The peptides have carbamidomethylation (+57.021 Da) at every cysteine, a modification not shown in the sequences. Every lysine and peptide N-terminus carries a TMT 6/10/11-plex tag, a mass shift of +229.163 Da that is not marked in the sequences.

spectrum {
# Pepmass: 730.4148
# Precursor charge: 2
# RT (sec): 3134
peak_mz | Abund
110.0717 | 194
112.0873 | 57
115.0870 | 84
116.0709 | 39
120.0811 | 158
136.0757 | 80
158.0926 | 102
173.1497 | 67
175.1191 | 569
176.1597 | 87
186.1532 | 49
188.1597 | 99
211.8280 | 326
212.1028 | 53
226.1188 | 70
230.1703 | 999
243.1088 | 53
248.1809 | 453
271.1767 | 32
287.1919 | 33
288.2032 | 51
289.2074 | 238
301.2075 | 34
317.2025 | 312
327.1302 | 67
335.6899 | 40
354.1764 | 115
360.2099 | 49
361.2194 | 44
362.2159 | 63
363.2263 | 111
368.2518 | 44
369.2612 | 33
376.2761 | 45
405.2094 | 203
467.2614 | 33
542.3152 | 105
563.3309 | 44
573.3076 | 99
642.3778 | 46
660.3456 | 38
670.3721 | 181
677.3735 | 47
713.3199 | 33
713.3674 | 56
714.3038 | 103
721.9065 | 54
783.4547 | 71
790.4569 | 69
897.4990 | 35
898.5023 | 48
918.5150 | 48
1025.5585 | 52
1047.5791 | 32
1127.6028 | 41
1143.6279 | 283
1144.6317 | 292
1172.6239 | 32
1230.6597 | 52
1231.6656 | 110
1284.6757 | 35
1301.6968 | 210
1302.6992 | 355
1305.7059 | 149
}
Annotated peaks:
mz,ion
175.12,y1
288.20,y2
563.33,y4
677.37,y5
790.46,y6
918.52,y7
1143.63,y9
317.20,b1
542.32,b3
670.37,b4
783.45,b5
897.50,b6
1025.56,b7
1172.62,b8
158.09,y1-NH3
271.18,y2-NH3
660.35,y5-NH3
289.21,a1
642.38,a4
1144.63,a8
721.91,precursor-NH3 2+
354.18,PQQ internal
467.26,PQQI internal
112.09,imm(R-NH3)
120.08,imm(F)
230.17,cleaved tag
Call: SPQQINQFLR (confidence 0.99)
Theoretical neutral mass: 1458.8146 Da
Explained intensity: 52%
Backbone bonds with an ion: 8 of 9
Measured neutral mass: 1458.815 Da
Order taken from the database: P2-Q3

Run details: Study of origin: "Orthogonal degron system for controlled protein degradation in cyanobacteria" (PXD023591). In terms of species, the sample is from Synechococcus elongatus PCC 7942 = FACHB-805. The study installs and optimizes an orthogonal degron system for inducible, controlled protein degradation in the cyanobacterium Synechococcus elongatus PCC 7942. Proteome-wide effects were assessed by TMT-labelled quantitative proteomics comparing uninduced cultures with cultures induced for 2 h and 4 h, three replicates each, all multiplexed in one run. Sample conditions: strain: PCC 7942; method: TMT labelling, nanoLC-MS/MS Q Exactive HF-X, HCD DDA; mixed conditions: uninduced, 2 h induced, 4 h induced degron system (3 replicates each). Cleavage enzyme: trypsin.